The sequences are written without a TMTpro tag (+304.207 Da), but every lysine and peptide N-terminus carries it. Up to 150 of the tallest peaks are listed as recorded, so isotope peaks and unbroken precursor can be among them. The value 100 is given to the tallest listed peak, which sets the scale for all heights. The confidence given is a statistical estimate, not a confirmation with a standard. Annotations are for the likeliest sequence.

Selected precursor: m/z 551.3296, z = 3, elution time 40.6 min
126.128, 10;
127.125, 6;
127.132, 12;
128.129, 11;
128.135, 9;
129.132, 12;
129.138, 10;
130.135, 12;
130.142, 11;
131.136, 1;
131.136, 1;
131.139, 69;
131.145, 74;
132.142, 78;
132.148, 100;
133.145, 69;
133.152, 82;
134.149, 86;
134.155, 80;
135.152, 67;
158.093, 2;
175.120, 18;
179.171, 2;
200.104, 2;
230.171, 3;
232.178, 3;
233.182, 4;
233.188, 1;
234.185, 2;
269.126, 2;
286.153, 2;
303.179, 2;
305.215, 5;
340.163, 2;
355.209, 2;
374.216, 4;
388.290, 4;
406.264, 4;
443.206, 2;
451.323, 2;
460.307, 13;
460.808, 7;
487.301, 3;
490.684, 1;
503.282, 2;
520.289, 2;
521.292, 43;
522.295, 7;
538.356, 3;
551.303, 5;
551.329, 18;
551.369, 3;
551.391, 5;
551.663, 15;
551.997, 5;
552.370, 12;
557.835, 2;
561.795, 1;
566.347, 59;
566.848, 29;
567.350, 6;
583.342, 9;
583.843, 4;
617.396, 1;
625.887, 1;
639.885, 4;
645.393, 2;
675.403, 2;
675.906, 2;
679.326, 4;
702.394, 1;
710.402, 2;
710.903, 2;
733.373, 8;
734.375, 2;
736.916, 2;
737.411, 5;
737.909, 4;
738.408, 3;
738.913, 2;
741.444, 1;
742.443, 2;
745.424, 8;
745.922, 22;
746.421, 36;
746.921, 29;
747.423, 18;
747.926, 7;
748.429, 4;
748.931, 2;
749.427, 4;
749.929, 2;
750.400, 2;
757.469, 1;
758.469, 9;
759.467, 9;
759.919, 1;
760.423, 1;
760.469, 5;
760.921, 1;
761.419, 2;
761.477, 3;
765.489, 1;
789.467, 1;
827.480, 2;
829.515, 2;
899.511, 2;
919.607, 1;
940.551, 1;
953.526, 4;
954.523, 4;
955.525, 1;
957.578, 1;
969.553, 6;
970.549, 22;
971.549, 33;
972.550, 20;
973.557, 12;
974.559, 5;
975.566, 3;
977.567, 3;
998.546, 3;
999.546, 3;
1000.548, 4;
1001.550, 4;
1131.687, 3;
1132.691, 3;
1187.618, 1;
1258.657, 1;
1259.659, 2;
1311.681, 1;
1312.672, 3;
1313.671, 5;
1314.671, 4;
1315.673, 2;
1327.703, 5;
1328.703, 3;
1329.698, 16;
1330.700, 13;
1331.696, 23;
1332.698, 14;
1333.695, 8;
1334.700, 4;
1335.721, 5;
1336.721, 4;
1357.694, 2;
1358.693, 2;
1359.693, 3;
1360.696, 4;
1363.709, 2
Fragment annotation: 175.120 [y1 +R]; 303.179 [y2 +Q]; 374.216 [y3 +A]; 487.301 [y4 +I]; 919.607 [y5 +K]; 460.307 [y5++]; 1131.687 [y7 +PD]; 566.347 [y7++]; 406.264 [b1 +T]; 521.292 [b2 +D]; 733.373 [b4 +PD]; 583.342 [b5++ +K]; 639.885 [b6++ +I]; 675.403 [b7++ +A]; 158.093 [y1-NH3]; 286.153 [y2-NH3]; 557.835 [y7-NH3++]; 503.282 [b2-H2O]; 551.329 [prec+++]; 645.393 [int(PDK)]; 760.423 [int(DPDK)]; 829.515 [int(PDKIA)]; 957.578 [int(PDKIAQ)]; 305.215 [tag ion]; 126.128 [tag reporter]; 127.125 [tag reporter]; 127.132 [tag reporter]; 128.129 [tag reporter]; 128.135 [tag reporter]; 129.132 [tag reporter]; 129.138 [tag reporter]; 130.135 [tag reporter]; 130.142 [tag reporter]; 131.136 [tag reporter]; 131.136 [tag reporter]; 131.139 [tag reporter]; 131.145 [tag reporter]; 132.142 [tag reporter]; 132.148 [tag reporter]; 133.145 [tag reporter]; 133.152 [tag reporter]; 134.149 [tag reporter]; 134.155 [tag reporter]; 135.152 [tag reporter]; 460.808 [y5++ M+1]; 522.295 [b2 M+1]; 551.663 [prec+++ M+1]; 551.997 [prec+++ M+2]; 566.848 [y7++ M+1]; 567.350 [y7++ M+2]; 583.843 [b5++ M+1]; 675.906 [b7++ M+1]; 734.375 [b4 M+1]; 1132.691 [y7 M+1]
Peptide candidates:
  TDPDKIAQR (confidence 99%)
Modified residues: only the fixed ones
Elemental formula: C59[13C]14H124N16[15N]4O22
Precursor mass error: +7.2 ppm
Explained intensity: 68%
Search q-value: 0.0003
From protein: Pleckstrin homology domain-containing family A member 6 (Plekha6, Q7TQG1)
Precursor neutral mass: 1650.967 Da

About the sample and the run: organism=Mus musculus. Sample conditions: run type: fraction series; material: hippocampus; fraction: 40. Proteolytic enzyme: trypsin. Instrument and fragmentation method: Orbitrap Exploris 480, HCD.